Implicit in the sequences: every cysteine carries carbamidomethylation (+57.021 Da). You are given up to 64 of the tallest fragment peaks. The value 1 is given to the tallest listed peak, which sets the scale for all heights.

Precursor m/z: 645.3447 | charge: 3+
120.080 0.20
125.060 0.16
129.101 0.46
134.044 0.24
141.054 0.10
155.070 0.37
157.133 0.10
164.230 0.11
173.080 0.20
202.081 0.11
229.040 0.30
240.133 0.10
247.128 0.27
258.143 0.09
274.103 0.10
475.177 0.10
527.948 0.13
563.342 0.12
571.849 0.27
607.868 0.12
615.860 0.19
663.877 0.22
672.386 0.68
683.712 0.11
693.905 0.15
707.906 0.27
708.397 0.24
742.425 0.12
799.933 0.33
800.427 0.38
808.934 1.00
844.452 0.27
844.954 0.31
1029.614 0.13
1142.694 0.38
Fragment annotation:
immonium F: 120.080
y1: 134.044
SN internal: 202.081
b2-H2O: 240.133
y2: 247.128
b2: 258.143
ASD internal: 274.103
b9^2: 571.849
b11-NH3^2: 663.877
b11^2: 672.386
b12^2: 707.906
b14-H2O^2: 799.933
b14-NH3^2: 800.427
b14^2: 808.934
b15^2: 844.452
b15^2 13C: 844.954
b8: 1029.614
b9: 1142.694
Top candidate: KEIFLRELISNASDALD
Match confidence: firm, 99%
Modified residues: none | Formula: C85H140N22O29 | Matched intensity: 63% | Bond coverage: 8 of 16 | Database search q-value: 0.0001 | Measured neutral mass: 1933.012 Da

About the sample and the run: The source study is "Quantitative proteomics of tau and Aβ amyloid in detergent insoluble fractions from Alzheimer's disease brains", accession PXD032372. The sample was prepared from Homo sapiens. Conditions of this sample: material: frontal cortex; clinical group: Alzheimer's disease. Peptides were generated by digestion with Lys-N. Data were collected with HCD fragmentation on Orbitrap Eclipse.